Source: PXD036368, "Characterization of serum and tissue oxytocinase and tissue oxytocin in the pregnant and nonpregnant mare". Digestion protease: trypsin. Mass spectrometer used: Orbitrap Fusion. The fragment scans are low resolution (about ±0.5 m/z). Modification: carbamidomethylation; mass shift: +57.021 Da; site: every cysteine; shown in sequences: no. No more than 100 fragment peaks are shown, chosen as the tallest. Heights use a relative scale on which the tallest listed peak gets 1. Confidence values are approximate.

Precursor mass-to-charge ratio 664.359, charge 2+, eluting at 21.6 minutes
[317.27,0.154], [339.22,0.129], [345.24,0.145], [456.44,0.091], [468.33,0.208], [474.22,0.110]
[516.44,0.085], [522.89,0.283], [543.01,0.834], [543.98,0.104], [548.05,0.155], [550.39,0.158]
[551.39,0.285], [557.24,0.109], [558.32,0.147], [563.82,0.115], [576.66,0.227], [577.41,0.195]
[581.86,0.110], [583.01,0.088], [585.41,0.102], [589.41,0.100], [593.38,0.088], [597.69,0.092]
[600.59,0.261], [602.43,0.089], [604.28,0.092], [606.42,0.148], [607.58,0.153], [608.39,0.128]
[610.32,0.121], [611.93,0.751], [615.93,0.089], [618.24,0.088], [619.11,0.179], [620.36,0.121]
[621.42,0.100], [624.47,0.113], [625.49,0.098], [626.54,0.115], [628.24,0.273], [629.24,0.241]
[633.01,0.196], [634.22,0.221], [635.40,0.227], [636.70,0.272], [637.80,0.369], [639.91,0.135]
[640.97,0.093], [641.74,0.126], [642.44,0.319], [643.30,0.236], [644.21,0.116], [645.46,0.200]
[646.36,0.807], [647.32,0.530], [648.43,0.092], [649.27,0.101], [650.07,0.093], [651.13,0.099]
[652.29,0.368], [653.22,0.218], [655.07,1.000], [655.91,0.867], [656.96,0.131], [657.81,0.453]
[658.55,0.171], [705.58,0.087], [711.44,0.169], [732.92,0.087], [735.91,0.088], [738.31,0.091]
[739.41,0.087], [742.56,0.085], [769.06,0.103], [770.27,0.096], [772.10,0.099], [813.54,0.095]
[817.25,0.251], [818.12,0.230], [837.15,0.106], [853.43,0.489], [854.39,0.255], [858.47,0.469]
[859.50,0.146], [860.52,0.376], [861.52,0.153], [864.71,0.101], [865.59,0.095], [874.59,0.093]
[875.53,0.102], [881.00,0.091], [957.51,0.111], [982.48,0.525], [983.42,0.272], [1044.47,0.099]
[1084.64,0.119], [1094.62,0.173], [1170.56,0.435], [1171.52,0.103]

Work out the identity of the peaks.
{"y4": 468.33, "y5 +R": 624.47, "y6 +S": 711.44, "y7 +F": 858.47, "y9 +SV": 1044.47, "b8": 860.52, "b10 +PH": 1094.62, "b11^2+ +Q": 611.93, "y8 or b9": 957.51, "precursor-18^2+": 655.07, "y7 13C": 859.50, "b8 13C": 861.52}

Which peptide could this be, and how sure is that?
{"LGISVFSRPHQS": "99%"}

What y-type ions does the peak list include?
y4, y5, y6, y7 and y9.